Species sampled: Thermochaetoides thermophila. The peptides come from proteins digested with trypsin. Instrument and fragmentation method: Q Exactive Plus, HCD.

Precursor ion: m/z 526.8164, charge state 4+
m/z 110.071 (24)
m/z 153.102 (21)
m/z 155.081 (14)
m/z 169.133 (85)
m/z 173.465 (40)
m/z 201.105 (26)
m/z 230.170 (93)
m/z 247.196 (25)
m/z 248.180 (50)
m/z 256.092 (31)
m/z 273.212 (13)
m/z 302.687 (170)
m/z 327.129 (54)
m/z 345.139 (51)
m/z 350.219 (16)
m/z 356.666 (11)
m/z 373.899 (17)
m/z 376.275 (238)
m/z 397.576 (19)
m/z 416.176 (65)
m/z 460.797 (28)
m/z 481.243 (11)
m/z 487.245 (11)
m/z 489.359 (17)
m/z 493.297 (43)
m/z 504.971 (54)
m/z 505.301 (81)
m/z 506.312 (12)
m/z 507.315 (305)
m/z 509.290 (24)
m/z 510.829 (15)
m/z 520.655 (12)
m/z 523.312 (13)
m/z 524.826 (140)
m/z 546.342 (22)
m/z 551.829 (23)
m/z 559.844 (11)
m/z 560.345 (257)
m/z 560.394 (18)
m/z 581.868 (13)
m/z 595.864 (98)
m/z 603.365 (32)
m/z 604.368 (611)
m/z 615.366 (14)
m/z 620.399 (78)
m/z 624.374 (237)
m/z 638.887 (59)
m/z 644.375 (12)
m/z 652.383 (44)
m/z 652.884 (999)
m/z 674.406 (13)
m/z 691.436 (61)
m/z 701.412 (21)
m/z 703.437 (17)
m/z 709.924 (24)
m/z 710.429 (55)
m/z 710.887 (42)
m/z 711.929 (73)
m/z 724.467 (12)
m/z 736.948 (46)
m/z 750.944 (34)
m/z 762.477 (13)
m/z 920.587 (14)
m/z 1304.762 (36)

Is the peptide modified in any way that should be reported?
Yes, specifically a TMT 6/10/11-plex tag on the N-terminus and a TMT 6/10/11-plex tag on K16.

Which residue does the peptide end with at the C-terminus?
The residue is lysine (K).

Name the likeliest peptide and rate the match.
(+229.16)-LRPQPVQAAGGPVPMK(+229.16) (0.99)

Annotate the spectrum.
155.081 = int. GP; 230.170 = intact tag; 302.687 = y3++; 376.275 = y1; 460.797 = b6++; 507.315 = y2; 524.826 = b7++; 551.829 = b8-NH3++; 560.345 = b8++; 595.864 = b9++; 604.368 = y3; 615.366 = b10-H2O++; 624.374 = b10++; 644.375 = b11-NH3++; 652.884 = b11++; 701.412 = b12++; 703.437 = y4; 724.467 = b4; 750.944 = b13++; 920.587 = b6; 1304.762 = b11

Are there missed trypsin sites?
No missed sites.

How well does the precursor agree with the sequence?
The calculated m/z comes out at 526.8171, for an error of -1.3 ppm.

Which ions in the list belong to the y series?
y1, y2, y3 and y4.

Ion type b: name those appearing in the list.
b4, b6, b7, b8, b9, b10, b11, b12 and b13.